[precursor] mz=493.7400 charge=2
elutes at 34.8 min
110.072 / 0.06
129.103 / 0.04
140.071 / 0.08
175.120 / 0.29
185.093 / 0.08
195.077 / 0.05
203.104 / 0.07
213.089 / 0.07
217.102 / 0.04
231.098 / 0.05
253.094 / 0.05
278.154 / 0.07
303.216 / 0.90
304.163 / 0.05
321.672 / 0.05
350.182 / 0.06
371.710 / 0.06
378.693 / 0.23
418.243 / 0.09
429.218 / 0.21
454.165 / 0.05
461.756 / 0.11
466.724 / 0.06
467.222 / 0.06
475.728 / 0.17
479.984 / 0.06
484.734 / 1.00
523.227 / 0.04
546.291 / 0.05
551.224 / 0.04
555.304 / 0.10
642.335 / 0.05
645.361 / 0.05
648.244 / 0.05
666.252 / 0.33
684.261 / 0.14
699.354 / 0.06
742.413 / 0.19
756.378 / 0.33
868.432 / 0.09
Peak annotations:
ion	m/z
imm H	110.072
y1+	175.120
a2+	203.104
b2-H2O+	213.089
b2+	231.098
int HD	253.094
y4++	278.154
y2+	303.216
y5++	321.672
y6++	350.182
y7++	378.693
y3+	418.243
y8++	429.218
precursor-H2O++	484.734
b6-H2O+	551.224
y4+	555.304
y5+	642.335
b7-H2O+	666.252
b7+	684.261
y6+	699.354
y7+	756.378
Candidate: ETGGSHDKR [confident, 99%]
Modifications: none
Calculated monoisotopic mass: 985.4577 Da
Precursor error: +7.8 ppm
Bonds covered: 8 of 8
Precursor neutral mass: 985.465 Da

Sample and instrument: Organism of origin: Homo sapiens. Fragmentation = HCD.